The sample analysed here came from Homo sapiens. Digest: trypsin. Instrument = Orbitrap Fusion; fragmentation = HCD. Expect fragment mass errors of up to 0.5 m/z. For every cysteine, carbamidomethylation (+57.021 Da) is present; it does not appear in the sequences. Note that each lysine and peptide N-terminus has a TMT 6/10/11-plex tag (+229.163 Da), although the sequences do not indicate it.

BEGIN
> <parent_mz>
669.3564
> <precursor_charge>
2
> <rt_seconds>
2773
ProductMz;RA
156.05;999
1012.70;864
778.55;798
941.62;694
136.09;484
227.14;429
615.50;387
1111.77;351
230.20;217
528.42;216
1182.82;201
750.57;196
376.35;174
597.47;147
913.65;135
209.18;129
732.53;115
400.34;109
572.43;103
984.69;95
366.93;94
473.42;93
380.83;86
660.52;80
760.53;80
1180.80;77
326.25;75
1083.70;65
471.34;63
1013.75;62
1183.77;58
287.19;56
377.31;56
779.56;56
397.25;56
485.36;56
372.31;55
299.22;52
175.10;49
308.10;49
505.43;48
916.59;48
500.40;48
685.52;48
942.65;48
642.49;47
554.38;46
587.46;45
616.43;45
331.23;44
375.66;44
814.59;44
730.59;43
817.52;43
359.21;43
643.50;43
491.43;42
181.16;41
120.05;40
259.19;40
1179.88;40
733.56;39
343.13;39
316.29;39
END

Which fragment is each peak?
136.09 imm Y
156.05 y1
209.18 y2-H2O
227.14 y2
259.19 a1
287.19 b1
326.25 y3
372.31 a2
397.25 y4
400.34 b2
500.40 a3
528.42 b3
587.46 a4
597.47 b4-H2O
615.50 b4
616.43 b4+i
660.52 p-H2O^2
750.57 a5
760.53 b5-H2O
778.55 b5
779.56 b5+i
913.65 a6
941.62 b6
942.65 b6+i
984.69 a7
1012.70 b7
1013.75 b7+i
1083.70 a8
1111.77 b8
1182.82 b9
1183.77 b9+i

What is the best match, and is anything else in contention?
#1 GLQSYYAVAH | 99%